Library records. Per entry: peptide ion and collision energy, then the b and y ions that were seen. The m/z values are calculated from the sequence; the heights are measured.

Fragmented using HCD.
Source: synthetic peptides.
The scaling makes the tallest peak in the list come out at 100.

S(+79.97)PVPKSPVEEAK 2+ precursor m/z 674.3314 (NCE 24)
	147.1128[6%] y(1)+
	218.1499[16%] y(2)+
	265.0584[4%] b(2)+
	347.1925[5%] y(3)+
	364.1268[49%] b(3)+
	444.2453[1%] y(8)++
	476.2351[2%] y(4)+
	492.7717[52%] y(9)++
	542.3058[26%] y(10)++
	565.7601[2%] b(10)++
	589.2745[2%] b(5)+
	590.8323[98%] y(11)++
	672.3563[6%] y(6)+
	676.3066[2%] b(6)+
	759.3883[9%] y(7)+
	887.4833[3%] y(8)+
	984.5360[100%] y(9)+
	1001.4703[1%] b(9)+
	1083.6045[2%] y(10)+
	1130.5129[7%] b(10)+
	1201.5500[4%] b(11)+

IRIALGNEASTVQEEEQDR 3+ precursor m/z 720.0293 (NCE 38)
	175.1190[100%] y(1)+
	274.1272[13%] y(4)++
	290.1459[10%] y(2)+
	418.2045[16%] y(3)+
	434.2560[15%] b(8)++
	454.3136[10%] b(4)+
	547.2471[25%] y(4)+
	567.3977[37%] b(5)+
	624.4191[15%] b(6)+
	676.2897[44%] y(5)+
	738.4621[50%] b(7)+
	805.3323[62%] y(6)+
	867.5047[59%] b(8)+
	933.3908[59%] y(7)+
	938.5418[26%] b(9)+
	1025.5739[10%] b(10)+
	1032.4592[16%] y(8)+
	1220.5389[12%] y(10)+

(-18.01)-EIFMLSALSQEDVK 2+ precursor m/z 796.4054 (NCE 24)
	147.1128[17%] y(1)+
	246.1812[6%] y(2)+
	361.2082[6%] y(3)+
	372.1918[43%] b(3)+
	490.2508[7%] y(4)+
	503.2323[63%] b(4)+
	610.8132[7%] y(11)++
	616.3163[37%] b(5)+
	618.3093[12%] y(5)+
	684.3474[6%] y(12)++
	703.3484[12%] b(6)+
	705.3414[51%] y(6)+
	774.3855[11%] b(7)+
	818.4254[34%] y(7)+
	887.4695[11%] b(8)+
	889.4625[39%] y(8)+
	974.5016[7%] b(9)+
	976.4946[100%] y(9)+
	1089.5786[32%] y(10)+
	1220.6191[5%] y(11)+

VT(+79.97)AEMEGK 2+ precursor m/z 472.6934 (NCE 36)
	147.1128[40%] y(1)+
	204.1343[100%] y(2)+
	281.0897[7%] b(2)+
	333.1768[46%] y(3)+
	464.2173[78%] y(4)+
	593.2599[43%] y(5)+
	664.2971[45%] y(6)+

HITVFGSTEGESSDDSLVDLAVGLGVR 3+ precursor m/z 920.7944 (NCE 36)
	175.1190[27%] y(1)+
	251.1503[33%] b(2)+
	274.1874[4%] y(2)+
	328.1818[3%] b(6)++
	331.2088[22%] y(3)+
	352.1979[16%] b(3)+
	444.2929[13%] y(4)+
	451.2664[19%] b(4)+
	501.3144[60%] y(5)+
	598.3348[19%] b(5)+
	600.3828[41%] y(6)+
	655.3562[12%] b(6)+
	671.4199[56%] y(7)+
	742.3882[5%] b(7)+
	784.5040[56%] y(8)+
	843.4359[13%] b(8)+
	899.5309[100%] y(9)+
	972.4785[30%] b(9)+
	998.5993[86%] y(10)+
	1029.5000[11%] b(10)+
	1111.6833[17%] y(11)+
	1158.5426[35%] b(11)+
	1198.7155[15%] y(12)+
	1245.5746[5%] b(12)+
	1447.6335[6%] b(14)+
	1515.8013[4%] y(15)+
	1649.6925[6%] b(16)+

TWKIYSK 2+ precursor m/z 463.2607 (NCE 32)
	147.1128[16%] y(1)+
	234.1448[25%] y(2)+
	288.1343[33%] b(2)+
	319.6972[3%] y(5)++
	397.2082[43%] y(3)+
	412.7369[18%] y(6)++
	416.2292[3%] b(3)+
	510.2922[47%] y(4)+
	529.3133[9%] b(4)+
	638.3872[100%] y(5)+
	692.3766[3%] b(5)+
	779.4086[2%] b(6)+
	824.4665[12%] y(6)+

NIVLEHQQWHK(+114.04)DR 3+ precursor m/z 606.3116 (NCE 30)
	175.1190[8%] y(1)+
	228.1343[27%] b(2)+
	290.1459[4%] y(2)+
	327.2027[10%] b(3)+
	335.1750[2%] y(4)++
	492.2439[1%] y(6)++
	532.2838[10%] y(3)+
	556.2732[4%] y(7)++
	624.8027[32%] y(8)++
	669.3427[15%] y(4)+
	689.3240[23%] y(9)++
	745.8660[49%] y(10)++
	795.4002[100%] y(11)++
	851.9423[5%] y(12)++
	855.4220[10%] y(5)+
	983.4806[10%] y(6)+
	1111.5392[10%] y(7)+
	1248.5980[2%] y(8)+

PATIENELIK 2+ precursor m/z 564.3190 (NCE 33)
	147.1128[39%] y(1)+
	169.0972[97%] b(2)+
	260.1969[25%] y(2)+
	270.1448[49%] b(3)+
	373.2809[19%] y(3)+
	383.2289[7%] b(4)+
	429.7502[3%] y(7)++
	502.3235[9%] y(4)+
	512.2715[10%] b(5)+
	616.3665[28%] y(5)+
	626.3144[7%] b(6)+
	745.4091[64%] y(6)+
	755.3570[24%] b(7)+
	858.4931[42%] y(7)+
	868.4411[8%] b(8)+
	959.5408[100%] y(8)+
	1030.5779[66%] y(9)+

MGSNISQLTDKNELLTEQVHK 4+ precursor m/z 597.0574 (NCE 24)
	147.1128[5%] y(1)+
	189.0692[11%] b(2)+
	371.1981[5%] y(6)++
	503.2282[5%] b(5)+
	628.3338[26%] y(16)+++
	640.3413[5%] y(5)+
	666.0285[5%] y(17)+++
	704.0428[11%] y(18)+++
	709.8326[16%] b(13)++
	727.3859[11%] y(12)++
	733.0535[26%] y(19)+++
	741.3890[26%] y(6)+
	752.0607[100%] y(20)+++
	766.3747[11%] b(14)++
	777.9097[11%] y(13)++
	854.4730[11%] y(7)+
	941.9971[11%] y(16)++

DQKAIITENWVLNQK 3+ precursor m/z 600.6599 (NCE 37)
	147.1128[12%] y(1)+
	244.0928[23%] b(2)+
	275.1714[20%] y(2)+
	372.1878[37%] b(3)+
	389.2143[56%] y(3)+
	443.2249[38%] b(4)+
	450.2453[2%] b(8)++
	502.2984[100%] y(4)+
	556.3090[55%] b(5)+
	601.3668[68%] y(5)+
	669.3930[18%] b(6)+
	770.4407[9%] b(7)+
	787.4461[25%] y(6)+
	899.4833[3%] b(8)+
	901.4890[12%] y(7)+
	1013.5262[13%] b(9)+
	1030.5316[3%] y(8)+

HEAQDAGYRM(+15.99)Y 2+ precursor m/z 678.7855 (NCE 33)
	182.0812[1%] y(1)+
	267.1088[100%] b(2)+
	329.1166[2%] y(2)+
	338.1459[13%] b(3)+
	466.2045[7%] b(4)+
	485.2177[3%] y(3)+
	514.7308[7%] b(9)++
	581.2314[15%] b(5)+
	588.2485[4%] b(10)++
	652.2686[5%] b(6)+
	705.3025[8%] y(5)+
	709.2900[2%] b(7)+
	776.3396[18%] y(6)+
	872.3533[4%] b(8)+
	891.3665[10%] y(7)+
	1019.4251[8%] y(8)+
	1090.4623[35%] y(9)+
	1219.5048[14%] y(10)+

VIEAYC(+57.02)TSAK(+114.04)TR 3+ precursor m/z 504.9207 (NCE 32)
	175.1190[9%] y(1)+
	213.1598[31%] b(2)+
	276.1666[18%] y(2)+
	295.1745[2%] y(4)++
	338.6905[2%] y(5)++
	342.2024[8%] b(3)+
	389.2143[1%] y(6)++
	413.2395[9%] b(4)+
	469.2296[17%] y(7)++
	518.3045[30%] y(3)+
	550.7613[12%] y(8)++
	576.3028[3%] b(5)+
	586.2798[3%] y(9)++
	589.3416[47%] y(4)+
	650.8011[3%] y(10)++
	676.3737[89%] y(5)+
	777.4213[100%] y(6)+
	937.4520[63%] y(7)+
	1100.5153[16%] y(8)+
	1171.5525[7%] y(9)+

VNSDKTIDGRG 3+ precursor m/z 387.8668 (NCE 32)
	214.1186[5%] b(2)+
	232.1404[3%] y(2)+
	289.1619[78%] y(3)+
	373.7114[12%] y(7)++
	404.1888[50%] y(4)+
	431.2249[5%] y(8)++
	465.7300[8%] b(9)++
	474.7409[10%] y(9)++
	517.2729[50%] y(5)+
	531.7623[16%] y(10)++
	618.3206[100%] y(6)+
	746.4155[19%] y(7)+
	861.4424[12%] y(8)+
	948.4745[3%] y(9)+

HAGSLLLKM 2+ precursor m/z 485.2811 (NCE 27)
	150.0583[6%] y(1)+
	209.1033[28%] b(2)+
	266.1248[2%] b(3)+
	278.1533[46%] y(2)+
	290.1661[2%] b(6)++
	353.1568[3%] b(4)+
	391.2374[9%] y(3)+
	410.7556[3%] b(8)++
	466.2408[15%] b(5)+
	504.3214[2%] y(4)+
	579.3250[71%] b(6)+
	692.4090[100%] b(7)+
	761.4590[18%] y(7)+
	820.5040[4%] b(8)+
	832.4961[14%] y(8)+